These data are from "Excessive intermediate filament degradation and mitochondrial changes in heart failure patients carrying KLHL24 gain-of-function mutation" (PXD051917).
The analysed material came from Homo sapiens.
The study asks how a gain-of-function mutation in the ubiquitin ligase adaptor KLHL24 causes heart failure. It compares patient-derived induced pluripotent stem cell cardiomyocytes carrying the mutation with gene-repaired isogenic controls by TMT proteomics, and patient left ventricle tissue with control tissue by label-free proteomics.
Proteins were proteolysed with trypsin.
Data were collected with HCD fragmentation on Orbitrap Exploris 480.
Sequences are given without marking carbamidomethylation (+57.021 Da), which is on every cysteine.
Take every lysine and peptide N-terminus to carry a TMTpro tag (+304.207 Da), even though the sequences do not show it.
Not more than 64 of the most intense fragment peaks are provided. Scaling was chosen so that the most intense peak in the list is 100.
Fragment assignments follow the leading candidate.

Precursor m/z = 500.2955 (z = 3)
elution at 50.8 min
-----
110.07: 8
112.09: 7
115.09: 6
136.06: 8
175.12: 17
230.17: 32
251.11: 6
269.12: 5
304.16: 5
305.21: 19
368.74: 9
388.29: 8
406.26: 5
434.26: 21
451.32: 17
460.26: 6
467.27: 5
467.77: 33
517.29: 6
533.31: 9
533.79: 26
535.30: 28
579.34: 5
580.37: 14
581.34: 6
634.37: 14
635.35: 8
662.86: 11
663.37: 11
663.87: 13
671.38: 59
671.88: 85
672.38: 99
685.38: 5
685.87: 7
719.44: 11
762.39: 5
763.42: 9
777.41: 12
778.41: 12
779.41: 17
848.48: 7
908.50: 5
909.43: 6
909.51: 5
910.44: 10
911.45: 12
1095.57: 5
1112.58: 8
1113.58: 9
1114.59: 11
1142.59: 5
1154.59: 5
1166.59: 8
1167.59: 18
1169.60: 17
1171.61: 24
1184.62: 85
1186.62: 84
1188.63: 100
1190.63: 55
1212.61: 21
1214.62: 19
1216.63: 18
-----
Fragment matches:
m/z 451.32: y1
m/z 580.37: y2
m/z 368.74: y3++
m/z 533.31: y6++
m/z 434.26: b1
m/z 535.30: b2
m/z 634.37: b3
m/z 763.42: b4
m/z 460.26: b5++
m/z 719.44: y3-NH3
m/z 848.48: y4-NH3
m/z 517.29: b2-H2O
m/z 406.26: a1
m/z 112.09: Imm-R-NH3
m/z 305.21: intact tag
Leading candidate: ETVEREK (90%)
Molecular formula: C52[13C]14H113N13[15N]4O21; Monoisotopic mass: 1497.8648 Da; Precursor error: -0.1 ppm; Share of listed intensity explained: 15%; Bonds covered: 6 of 6; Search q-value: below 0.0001; Protein: Ezrin (EZR, P15311); Protein positions: 331-337; Neutral mass: 1497.865 Da; Order not fixed by the main ion series: none